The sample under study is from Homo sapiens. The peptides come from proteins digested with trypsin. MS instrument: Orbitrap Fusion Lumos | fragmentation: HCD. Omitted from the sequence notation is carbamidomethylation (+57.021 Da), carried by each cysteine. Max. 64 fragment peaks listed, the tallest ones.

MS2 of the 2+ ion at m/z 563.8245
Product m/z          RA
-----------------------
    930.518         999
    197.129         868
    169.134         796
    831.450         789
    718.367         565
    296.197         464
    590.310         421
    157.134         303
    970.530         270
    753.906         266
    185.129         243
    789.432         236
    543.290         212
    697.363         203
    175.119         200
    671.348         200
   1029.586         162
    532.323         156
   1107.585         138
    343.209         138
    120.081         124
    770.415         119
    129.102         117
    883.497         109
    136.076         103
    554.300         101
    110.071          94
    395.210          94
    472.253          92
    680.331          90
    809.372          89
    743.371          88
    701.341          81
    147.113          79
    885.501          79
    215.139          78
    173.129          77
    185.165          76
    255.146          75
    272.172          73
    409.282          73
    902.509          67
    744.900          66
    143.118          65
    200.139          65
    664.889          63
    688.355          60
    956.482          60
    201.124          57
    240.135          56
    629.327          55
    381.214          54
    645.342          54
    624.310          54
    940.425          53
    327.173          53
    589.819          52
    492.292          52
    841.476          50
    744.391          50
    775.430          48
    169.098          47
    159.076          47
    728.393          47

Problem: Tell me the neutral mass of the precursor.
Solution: 1125.634 Da. Working: subtract the proton mass 1.00728 from the m/z, then multiply by 2.

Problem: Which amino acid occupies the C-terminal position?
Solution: Residue: arginine (R).

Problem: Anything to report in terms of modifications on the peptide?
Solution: No, none to report.

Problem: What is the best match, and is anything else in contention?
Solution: PVVLQGMQVR
How sure: 0.99

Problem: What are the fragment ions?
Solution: 169.134: a2, 175.119: y1, 197.129: b2, 296.197: b3, 409.282: b4, 590.310: y5, 701.341: y6-NH3, 718.367: y6, 831.450: y7, 930.518: y8, 1029.586: y9

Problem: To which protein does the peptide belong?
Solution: Pecanex-like protein 3 (PCNX3, Q9H6A9), residues 728 to 737.

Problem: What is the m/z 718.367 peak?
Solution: You are looking at y6 at m/z 718.367, which corresponds to the last 6 residues (QGMQVR), charge 1+.

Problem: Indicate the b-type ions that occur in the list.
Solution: b2, b3 and b4.

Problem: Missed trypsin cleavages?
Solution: Zero missed sites.